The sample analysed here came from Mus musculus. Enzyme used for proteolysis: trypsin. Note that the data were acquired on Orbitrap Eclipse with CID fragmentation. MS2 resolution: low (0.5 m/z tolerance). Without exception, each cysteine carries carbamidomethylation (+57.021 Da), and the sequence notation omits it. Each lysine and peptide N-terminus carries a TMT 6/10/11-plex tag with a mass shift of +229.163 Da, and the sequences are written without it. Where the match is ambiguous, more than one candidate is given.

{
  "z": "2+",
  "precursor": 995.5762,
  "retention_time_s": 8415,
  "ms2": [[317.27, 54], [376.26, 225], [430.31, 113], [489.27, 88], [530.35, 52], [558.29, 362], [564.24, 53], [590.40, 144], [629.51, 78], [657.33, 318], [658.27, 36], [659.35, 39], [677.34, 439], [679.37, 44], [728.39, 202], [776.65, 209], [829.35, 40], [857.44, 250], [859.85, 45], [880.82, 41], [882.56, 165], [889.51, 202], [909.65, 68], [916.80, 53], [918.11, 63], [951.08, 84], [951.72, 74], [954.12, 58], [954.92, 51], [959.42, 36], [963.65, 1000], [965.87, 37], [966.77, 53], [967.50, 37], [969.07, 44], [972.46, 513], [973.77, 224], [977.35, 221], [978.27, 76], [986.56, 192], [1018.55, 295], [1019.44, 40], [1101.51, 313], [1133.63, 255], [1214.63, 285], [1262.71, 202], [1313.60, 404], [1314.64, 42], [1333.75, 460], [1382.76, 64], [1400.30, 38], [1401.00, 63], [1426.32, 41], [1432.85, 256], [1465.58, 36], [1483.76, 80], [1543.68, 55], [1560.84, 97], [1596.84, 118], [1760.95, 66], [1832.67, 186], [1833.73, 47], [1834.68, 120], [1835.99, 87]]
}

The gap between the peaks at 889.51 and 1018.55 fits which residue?
A gap of 129.04 fits glutamate (E), residue mass 129.04.

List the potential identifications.
SLQVAEDELVSTLK (99%)

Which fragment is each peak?
376.26 is y1 +K, 489.27 is y2 +L, 590.40 is y3 +T, 677.34 is y4 +S, 776.65 is y5 +V, 889.51 is y6 +L, 1018.55 is y7 +E, 1133.63 is y8 +D, 1262.71 is y9 +E, 1333.75 is y10 +A, 1432.85 is y11 +V, 1560.84 is y12 +Q, 317.27 is b1 +S, 430.31 is b2 +L, 558.29 is b3 +Q, 657.33 is b4 +V, 728.39 is b5 +A, 857.44 is b6 +E, 972.46 is b7 +D, 1101.51 is b8 +E, 1214.63 is b9 +L, 1313.60 is b10 +V, 659.35 is y4-H2O, 1382.76 is b11-H2O, 1483.76 is b12-H2O, 1596.84 is b13-H2O, 530.35 is a3, 629.51 is a4, 986.56 is precursor-H2O++, 658.27 is b4 13C, 1019.44 is y7 13C, 1314.64 is b10 13C

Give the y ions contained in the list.
y1, y2, y3, y4, y5, y6, y7, y8, y9, y10, y11 and y12.